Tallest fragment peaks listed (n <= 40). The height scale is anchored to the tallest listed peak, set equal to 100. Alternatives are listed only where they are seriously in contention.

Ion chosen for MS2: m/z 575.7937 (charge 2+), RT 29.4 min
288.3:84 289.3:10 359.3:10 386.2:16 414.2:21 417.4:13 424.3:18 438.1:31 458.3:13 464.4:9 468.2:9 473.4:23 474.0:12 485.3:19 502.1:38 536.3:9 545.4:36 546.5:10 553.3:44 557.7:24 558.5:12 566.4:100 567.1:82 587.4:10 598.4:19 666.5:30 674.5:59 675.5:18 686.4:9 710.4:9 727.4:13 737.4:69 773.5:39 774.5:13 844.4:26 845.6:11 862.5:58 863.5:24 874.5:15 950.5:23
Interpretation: AENVALEYNK
ID confidence: high, 90%
PTMs: none | Error: +5.4 ppm
Ion assignments: 386.2 [a4], 414.2 [b4], 424.3 [y3], 468.2 [b5-NH3], 485.3 [b5], 536.3 [y4-NH3], 553.3 [y4], 567.1 [precursor-H2O++], 598.4 [b6], 666.5 [y5], 710.4 [b7-NH3], 727.4 [b7], 737.4 [y6], 950.5 [y8]

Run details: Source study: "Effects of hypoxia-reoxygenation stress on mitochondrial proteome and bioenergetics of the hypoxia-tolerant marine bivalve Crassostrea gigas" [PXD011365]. This one is from Magallana gigas. Sample details: material: gill mitochondria. For digestion, trypsin was used. Fragmented using CID. Expect fragment mass errors of up to 0.5 m/z.